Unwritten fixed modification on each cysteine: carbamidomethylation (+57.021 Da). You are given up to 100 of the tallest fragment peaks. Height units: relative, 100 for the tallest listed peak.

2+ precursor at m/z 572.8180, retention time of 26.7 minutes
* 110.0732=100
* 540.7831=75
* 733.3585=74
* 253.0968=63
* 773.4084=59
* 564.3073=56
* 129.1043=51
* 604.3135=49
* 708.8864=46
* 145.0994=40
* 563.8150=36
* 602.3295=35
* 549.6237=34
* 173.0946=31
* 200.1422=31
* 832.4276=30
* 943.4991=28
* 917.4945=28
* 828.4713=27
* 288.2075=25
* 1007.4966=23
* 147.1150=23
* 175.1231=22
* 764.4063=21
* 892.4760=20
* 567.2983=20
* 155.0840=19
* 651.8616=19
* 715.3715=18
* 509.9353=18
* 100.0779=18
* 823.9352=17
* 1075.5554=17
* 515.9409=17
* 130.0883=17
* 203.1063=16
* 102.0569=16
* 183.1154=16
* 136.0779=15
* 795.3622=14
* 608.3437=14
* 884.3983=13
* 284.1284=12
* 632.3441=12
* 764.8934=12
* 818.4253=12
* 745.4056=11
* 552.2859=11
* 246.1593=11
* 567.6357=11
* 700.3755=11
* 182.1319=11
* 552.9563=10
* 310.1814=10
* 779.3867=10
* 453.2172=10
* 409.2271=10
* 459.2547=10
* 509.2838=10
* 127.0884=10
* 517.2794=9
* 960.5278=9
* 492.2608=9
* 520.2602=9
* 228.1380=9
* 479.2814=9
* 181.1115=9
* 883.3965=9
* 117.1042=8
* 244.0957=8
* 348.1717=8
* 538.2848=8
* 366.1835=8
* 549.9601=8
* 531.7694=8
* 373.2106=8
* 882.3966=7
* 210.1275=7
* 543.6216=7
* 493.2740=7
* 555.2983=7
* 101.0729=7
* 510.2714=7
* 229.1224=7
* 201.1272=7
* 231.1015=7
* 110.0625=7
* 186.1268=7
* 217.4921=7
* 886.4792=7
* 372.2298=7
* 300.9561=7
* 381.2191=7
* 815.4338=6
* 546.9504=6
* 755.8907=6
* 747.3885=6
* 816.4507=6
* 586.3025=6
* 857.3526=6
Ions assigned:
m/z 147.1150: y1
m/z 310.1814: y2
m/z 381.2191: y3
m/z 509.2838: y4
m/z 608.3437: y5
m/z 745.4056: y6
m/z 373.2106: y6^2+
m/z 816.4507: y7
m/z 917.4945: y8
m/z 459.2547: y8^2+
m/z 228.1380: b2
m/z 764.4063: b7
m/z 129.1043: y1-H2O
m/z 130.0883: y1-NH3
m/z 492.2608: y4-NH3
m/z 210.1275: b2-H2O
m/z 520.2602: b5-NH3
m/z 747.3885: b7-NH3
m/z 818.4253: b8-NH3
m/z 409.2271: b8-H2O^2+
m/z 101.0729: a1
m/z 200.1422: a2
m/z 563.8150: precursor-H2O^2+
m/z 564.3073: precursor-NH3^2+
m/z 110.0732: H immonium
m/z 136.0779: Y immonium
Matches:
  QVTAHVQAYK - 0.99
Modified residues: none | Formula: C51H81N15O15 | Precursor error: +15.5 ppm | Cleavages seen: 8 of 9 | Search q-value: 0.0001 | From protein: Uroporphyrinogen decarboxylase (hemE, A0A1D2LR59) | Position in protein: 336-345 | Neutral mass: 1143.621 Da | Order not shown by the fragments: Q1-V2
Probable second peptide in the scan: HDLM[Oxidation]SQEIR, 2+, precursor 572.78. Ions: y1 175.1231, b2 253.0968, y2 288.2075, b3 366.1835, y5 632.3441, y6 779.3867, y8 1007.4966

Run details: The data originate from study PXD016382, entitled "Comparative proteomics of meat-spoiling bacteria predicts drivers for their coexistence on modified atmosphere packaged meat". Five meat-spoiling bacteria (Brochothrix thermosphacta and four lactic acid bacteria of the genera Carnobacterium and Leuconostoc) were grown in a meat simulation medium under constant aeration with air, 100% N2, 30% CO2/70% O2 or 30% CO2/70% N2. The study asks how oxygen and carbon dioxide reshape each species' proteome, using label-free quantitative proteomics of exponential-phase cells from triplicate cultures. Experimental condition: material: bacterial cells; medium: meat simulation medium; time: exponential growth phase. Digested with trypsin. The instrument was Q Exactive HF-X, and the fragmentation method was HCD.